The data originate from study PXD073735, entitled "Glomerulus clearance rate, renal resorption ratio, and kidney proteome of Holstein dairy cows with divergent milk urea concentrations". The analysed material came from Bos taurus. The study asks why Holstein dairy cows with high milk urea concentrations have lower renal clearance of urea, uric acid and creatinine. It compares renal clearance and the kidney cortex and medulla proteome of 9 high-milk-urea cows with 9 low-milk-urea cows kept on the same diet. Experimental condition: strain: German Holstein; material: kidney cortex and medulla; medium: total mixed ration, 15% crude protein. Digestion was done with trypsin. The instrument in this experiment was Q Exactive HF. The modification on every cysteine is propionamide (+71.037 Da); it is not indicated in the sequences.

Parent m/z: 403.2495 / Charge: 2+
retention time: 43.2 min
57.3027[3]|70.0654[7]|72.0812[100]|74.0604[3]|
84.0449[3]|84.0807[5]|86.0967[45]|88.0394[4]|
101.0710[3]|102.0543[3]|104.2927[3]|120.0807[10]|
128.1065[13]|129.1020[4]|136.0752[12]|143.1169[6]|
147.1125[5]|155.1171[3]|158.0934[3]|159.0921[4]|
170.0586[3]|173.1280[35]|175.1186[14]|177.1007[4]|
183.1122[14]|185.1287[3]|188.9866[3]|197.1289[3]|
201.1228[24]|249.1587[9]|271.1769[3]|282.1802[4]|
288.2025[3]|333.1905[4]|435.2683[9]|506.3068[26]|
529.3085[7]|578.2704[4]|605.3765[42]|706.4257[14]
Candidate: VTVAFIR
Probability: 70%
Competing matches: VTVAFLR [30%]
The I/L forms fit the peaks equally well.
Neutral mass: 804.484 Da
Labelled peaks, taking the likeliest candidate: {"175.1186": "y1", "288.2025": "y2", "435.2683": "y3", "506.3068": "y4", "605.3765": "y5", "706.4257": "y6", "201.1228": "b2", "158.0934": "y1-NH3", "271.1769": "y2-NH3", "183.1122": "b2-H2O", "282.1802": "b3-H2O", "173.1280": "a2", "72.0812": "immonium V", "74.0604": "immonium T", "86.0967": "immonium L/I", "120.0807": "immonium F"}